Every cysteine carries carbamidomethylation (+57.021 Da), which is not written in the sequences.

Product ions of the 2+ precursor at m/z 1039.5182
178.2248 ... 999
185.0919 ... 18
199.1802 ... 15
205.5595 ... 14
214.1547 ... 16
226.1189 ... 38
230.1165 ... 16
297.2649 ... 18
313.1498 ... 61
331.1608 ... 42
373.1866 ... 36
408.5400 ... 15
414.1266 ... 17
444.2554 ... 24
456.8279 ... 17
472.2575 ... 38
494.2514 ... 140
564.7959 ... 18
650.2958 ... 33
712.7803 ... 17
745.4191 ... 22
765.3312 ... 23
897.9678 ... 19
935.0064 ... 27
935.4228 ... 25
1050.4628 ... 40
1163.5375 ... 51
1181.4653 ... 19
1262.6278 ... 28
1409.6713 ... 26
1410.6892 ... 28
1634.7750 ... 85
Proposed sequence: TTQIPQFVIDAVDAETSDK
Certainty: firm
Alternative assignments: -
PTMs: none | Theoretical neutral mass: 2077.0215 Da | Mass error: +0.2 ppm | Explained intensity: 24% | Cleavages seen: 9 of 18 | Stretches of unproven order: T1-Q3, P5-Q6, A11-V12, A14-K19
Peak annotations: b2-H2O 185.0919 | b3-H2O 313.1498 | b3 331.1608 | internal PQF 373.1866 | y6 650.2958 | y7 765.3312 | y9 935.4228 | y10 1050.4628 | y11 1163.5375 | y12 1262.6278 | y13 1409.6713 | y15 1634.7750

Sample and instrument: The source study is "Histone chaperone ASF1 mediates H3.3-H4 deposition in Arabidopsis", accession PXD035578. The sample is from Arabidopsis thaliana. Sample conditions: strain: Col-0; method: IP-MS, 140 min gradient, Orbitrap. The proteins were cleaved with trypsin. Fragmentation by HCD.